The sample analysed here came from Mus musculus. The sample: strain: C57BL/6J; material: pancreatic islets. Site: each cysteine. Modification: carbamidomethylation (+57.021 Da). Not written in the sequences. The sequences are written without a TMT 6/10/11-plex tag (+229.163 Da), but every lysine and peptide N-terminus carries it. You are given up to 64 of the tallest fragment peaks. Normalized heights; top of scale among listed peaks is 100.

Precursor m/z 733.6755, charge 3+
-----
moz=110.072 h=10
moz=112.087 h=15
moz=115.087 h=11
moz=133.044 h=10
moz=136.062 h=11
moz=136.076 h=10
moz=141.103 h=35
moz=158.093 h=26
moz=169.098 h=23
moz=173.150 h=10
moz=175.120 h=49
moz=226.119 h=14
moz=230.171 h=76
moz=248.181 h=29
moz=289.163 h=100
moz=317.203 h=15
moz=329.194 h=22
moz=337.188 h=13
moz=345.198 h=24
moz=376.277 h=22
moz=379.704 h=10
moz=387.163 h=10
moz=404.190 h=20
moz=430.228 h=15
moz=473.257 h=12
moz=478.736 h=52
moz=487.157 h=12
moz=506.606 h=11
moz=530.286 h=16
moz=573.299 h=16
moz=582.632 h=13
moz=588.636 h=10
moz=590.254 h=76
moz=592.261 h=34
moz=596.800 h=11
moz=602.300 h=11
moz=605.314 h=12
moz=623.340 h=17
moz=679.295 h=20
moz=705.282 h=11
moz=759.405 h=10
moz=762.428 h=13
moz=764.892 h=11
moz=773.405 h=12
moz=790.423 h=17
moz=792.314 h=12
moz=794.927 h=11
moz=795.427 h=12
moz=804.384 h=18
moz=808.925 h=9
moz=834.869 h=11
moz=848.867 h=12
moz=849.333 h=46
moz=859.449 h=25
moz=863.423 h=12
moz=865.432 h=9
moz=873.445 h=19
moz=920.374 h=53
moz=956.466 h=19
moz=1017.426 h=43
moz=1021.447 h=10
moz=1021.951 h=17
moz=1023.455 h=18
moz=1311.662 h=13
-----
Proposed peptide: not identified